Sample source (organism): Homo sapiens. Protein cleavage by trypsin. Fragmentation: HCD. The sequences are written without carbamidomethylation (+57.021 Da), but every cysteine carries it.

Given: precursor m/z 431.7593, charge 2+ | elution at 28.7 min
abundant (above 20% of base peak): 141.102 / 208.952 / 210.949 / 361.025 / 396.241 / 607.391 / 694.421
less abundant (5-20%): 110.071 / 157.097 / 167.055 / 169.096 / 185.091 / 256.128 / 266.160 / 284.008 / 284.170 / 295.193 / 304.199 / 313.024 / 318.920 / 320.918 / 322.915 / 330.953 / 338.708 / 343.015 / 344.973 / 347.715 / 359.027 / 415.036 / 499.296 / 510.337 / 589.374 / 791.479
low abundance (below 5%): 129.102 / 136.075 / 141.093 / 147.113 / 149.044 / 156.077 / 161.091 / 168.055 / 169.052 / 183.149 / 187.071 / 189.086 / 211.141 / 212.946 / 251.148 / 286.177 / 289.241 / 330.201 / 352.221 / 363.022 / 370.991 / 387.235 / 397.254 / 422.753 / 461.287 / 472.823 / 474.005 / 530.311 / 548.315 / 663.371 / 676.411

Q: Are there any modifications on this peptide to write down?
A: Modifications to report: none.

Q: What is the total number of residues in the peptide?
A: Its length is 8 residues.

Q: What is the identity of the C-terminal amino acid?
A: Lysine [K].

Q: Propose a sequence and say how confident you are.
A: APSPLLHK [very high, 99%]

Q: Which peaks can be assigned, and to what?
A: y1+ = 147.113, y2+ = 284.170, y3+ = 397.254, y4+ = 510.337, y5+ = 607.391, y5++ = 304.199, y6+ = 694.421, y6++ = 347.715, y7+ = 791.479, y7++ = 396.241, b2+ = 169.096, b3+ = 256.128, y1-H2O+ = 129.102, y2-H2O+ = 266.160, y6-H2O+ = 676.411, y6-H2O++ = 338.708, y7-H2O++ = 387.235, a2+ = 141.102, precursor-H2O++ = 422.753, internal PLLH = 461.287, immonium H = 110.071

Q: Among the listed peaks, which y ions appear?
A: y1, y2, y3, y4, y5, y6 and y7.

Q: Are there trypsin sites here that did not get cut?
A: None were missed.

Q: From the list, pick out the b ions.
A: b2 and b3.

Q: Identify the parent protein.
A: Protein chibby homolog 2 (CBY2, Q8NA61), residues 214 to 221.